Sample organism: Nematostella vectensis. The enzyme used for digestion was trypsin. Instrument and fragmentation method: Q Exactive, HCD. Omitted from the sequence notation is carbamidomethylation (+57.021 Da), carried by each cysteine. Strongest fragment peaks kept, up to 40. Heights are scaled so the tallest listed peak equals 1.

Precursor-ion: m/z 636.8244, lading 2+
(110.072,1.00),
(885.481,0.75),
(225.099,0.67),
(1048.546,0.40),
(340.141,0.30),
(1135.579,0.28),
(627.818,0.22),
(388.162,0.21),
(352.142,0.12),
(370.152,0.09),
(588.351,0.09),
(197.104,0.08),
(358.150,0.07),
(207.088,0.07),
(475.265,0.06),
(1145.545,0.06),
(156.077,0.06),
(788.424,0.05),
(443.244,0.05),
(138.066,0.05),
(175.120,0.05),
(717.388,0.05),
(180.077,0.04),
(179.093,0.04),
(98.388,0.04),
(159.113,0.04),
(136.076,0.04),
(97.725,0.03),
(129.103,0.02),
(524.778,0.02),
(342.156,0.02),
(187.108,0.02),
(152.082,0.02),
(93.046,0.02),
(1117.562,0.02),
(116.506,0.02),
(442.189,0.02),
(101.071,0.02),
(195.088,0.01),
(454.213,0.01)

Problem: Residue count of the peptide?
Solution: The peptide has 12 residues.

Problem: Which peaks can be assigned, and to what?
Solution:
110.072  imm. H
136.076  imm. Y
175.120  y1
197.104  a2
207.088  b2-H2O
225.099  b2
370.152  b3-H2O
388.162  b3
443.244  y9^2+
475.265  y5
524.778  y10^2+
588.351  y6
627.818  precursor-H2O^2+
717.388  y7
788.424  y8
885.481  y9
1048.546  y10
1117.562  y11-H2O
1135.579  y11

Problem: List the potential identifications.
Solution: HSYPAEIGVGSR - 99%

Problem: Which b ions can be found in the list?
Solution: b2 and b3.